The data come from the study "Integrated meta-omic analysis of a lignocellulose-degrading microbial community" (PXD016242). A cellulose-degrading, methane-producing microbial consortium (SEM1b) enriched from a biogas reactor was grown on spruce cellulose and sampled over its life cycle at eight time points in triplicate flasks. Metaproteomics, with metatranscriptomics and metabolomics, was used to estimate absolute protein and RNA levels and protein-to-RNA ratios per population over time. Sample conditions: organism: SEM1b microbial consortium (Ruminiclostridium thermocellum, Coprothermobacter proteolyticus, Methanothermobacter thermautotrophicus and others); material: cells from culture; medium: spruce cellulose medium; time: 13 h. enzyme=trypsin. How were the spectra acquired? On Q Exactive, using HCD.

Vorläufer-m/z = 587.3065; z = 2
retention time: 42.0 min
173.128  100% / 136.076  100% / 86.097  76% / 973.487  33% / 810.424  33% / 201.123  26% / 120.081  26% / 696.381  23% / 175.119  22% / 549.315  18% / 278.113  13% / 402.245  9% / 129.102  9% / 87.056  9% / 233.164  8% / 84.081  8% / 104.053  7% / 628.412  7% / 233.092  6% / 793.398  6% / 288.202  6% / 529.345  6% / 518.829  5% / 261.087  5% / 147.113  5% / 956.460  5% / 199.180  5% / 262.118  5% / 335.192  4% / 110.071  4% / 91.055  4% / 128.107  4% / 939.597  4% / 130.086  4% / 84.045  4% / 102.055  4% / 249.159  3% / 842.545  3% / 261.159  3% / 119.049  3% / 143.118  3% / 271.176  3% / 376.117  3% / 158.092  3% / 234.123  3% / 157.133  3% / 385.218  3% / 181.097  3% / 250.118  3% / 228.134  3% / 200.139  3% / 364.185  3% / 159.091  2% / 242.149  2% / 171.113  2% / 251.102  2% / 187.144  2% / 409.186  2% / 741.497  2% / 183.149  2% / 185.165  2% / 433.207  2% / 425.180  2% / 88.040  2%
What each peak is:
mz,ion
175.119,y1 +R
288.202,y2 +L
402.245,y3 +N
549.315,y4 +F
696.381,y5 +F
810.424,y6 +N
973.487,y7 +Y
201.123,b2 +SL
364.185,b3 +Y
158.092,y1-NH3
271.176,y2-NH3
385.218,y3-NH3
793.398,y6-NH3
956.460,y7-NH3
173.128,a2
200.139,NL-CO internal
228.134,NL internal
234.123,NF-CO internal
250.118,YN-CO internal
262.118,NF internal
278.113,YN internal
409.186,NFF internal
425.180,YNF internal
86.097,immonium L/I
87.056,immonium N
120.081,immonium F
136.076,immonium Y
Plausible peptides:
  SLYNFFNLR | 0.99
Calculated monoisotopic mass: 1172.5978 Da
Precursor error: +0.5 ppm
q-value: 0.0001
Taxon: Tepidanaerobacter acetatoxydans
Observed mass: 1172.598 Da